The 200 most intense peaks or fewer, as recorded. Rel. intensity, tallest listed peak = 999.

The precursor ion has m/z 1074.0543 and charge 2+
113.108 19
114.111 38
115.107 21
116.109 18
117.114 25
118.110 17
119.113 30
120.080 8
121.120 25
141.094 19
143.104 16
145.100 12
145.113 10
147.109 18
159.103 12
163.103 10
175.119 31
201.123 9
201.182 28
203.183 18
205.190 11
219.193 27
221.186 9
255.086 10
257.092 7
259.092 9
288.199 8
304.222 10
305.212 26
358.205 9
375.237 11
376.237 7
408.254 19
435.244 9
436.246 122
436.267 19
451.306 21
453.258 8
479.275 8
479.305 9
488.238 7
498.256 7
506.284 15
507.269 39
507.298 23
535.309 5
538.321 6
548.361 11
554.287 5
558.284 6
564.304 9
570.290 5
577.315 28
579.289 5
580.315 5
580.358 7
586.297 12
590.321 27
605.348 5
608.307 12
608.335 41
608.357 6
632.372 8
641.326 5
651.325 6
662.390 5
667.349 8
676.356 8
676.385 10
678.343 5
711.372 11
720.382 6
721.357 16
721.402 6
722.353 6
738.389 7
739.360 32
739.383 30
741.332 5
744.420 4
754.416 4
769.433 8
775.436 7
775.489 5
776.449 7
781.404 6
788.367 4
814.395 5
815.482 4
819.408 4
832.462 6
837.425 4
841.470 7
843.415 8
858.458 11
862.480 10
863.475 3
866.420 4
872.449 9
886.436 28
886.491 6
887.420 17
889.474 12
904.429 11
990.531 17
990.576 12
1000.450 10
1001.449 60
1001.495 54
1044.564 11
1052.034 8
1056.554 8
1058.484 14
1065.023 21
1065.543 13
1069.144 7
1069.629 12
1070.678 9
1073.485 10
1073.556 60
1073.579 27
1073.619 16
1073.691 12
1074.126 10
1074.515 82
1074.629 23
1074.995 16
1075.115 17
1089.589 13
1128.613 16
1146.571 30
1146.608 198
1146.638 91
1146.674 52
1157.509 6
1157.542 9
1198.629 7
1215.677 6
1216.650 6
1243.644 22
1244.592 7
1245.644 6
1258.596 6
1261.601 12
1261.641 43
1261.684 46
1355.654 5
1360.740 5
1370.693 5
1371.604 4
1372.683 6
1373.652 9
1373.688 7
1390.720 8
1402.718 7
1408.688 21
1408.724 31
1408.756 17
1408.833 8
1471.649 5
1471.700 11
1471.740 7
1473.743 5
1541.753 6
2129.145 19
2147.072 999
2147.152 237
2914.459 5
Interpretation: [iTRAQ8plex]-MATMFN[Deamidated]GVTNVVAMSLR
Conf.: 0.99
Modifications: an iTRAQ 8-plex tag on the N-terminus and deamidation on N6 | Theoretical neutral mass: 2146.0892 Da | Error: +2.3 ppm | Matched intensity: 25% | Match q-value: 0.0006 | Precursor neutral mass: 2146.094 Da
Peaks accounted for: 175.12 y1, 288.20 y2, 375.24 y3, 506.28 y4, 577.32 y5, 676.39 y6, 775.44 y7, 889.47 y8, 990.53 y9, 1089.59 y10, 1146.64 y11, 1261.64 y12, 1408.72 y13, 436.25 b1, 507.30 b2, 608.34 b3, 739.38 b4, 886.44 b5, 1058.48 b7, 1157.54 b8, 1258.60 b9, 1471.70 b11, 358.21 y3-NH3, 872.45 y8-NH3, 1128.61 y11-H2O, 1243.64 y12-H2O, 1390.72 y13-H2O, 590.32 b3-H2O, 721.36 b4-H2O, 408.25 a1, 1065.02 p-H2O^2, 1065.54 p-NH3^2, 305.21 intact tag, 113.11 reporter, 114.11 reporter, 115.11 reporter, 116.11 reporter, 117.11 reporter, 118.11 reporter, 119.11 reporter, 121.12 reporter

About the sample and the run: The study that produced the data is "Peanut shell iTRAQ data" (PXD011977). Species of origin: Arachis hypogaea. Recorded for this sample: run type: fraction series; material: shell; extract: high-pH reversed-phase peptide fraction; itraq channels: mixed treatment conditions. The peptides come from proteins digested with trypsin. Mass spectrometer used: TripleTOF 5600.